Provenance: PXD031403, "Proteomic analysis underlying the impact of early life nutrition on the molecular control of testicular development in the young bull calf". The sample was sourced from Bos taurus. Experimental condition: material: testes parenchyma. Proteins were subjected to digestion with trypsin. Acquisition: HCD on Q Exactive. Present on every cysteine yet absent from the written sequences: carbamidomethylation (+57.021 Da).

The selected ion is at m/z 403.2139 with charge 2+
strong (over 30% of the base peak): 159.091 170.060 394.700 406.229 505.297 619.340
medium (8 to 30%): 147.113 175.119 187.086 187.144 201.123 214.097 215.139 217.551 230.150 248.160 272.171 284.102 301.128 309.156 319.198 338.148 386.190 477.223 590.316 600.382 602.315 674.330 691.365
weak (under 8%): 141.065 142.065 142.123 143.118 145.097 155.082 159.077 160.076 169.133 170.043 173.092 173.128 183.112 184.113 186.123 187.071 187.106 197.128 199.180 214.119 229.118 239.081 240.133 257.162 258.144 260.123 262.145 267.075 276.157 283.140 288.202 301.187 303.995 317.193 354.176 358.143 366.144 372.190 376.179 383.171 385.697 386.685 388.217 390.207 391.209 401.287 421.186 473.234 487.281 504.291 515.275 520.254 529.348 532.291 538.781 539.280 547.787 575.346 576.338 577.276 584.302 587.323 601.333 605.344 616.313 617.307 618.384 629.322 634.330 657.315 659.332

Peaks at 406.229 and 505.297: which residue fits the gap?
Observed 99.068, residue mass 99.068, matched to valine (V).

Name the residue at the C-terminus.
It is lysine (K).

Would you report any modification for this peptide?
No, nothing to report.

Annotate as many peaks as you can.
y1 147.113
y2 248.160
y3 319.198
y4 406.229
y5 505.297
y6 619.340
b2 301.128
y2-H2O 230.150
y3-H2O 301.187
y4-H2O 388.217
y6-H2O 601.333
y6-NH3 602.315
b2-NH3 284.102
b3-NH3 383.171
precursor-NH3++ 394.700
SA-H2O internal 141.065
AT-CO internal 145.097
AT-H2O internal 155.082
SA internal 159.077
AT internal 173.092
NV-CO internal 186.123
VS internal 187.106
NV internal 214.119
VSA-H2O internal 240.133
VSA internal 258.144
SAT internal 260.123
NVSA internal 372.190
immonium W 159.091

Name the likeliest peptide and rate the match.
{"WNVSATK": "99%"}
Probable co-eluting peptide: MGPVMDR, charge 2, m/z 403.19; its peaks: y1 175.119, y3 421.186, y4 520.254, y5 617.307, y6 674.330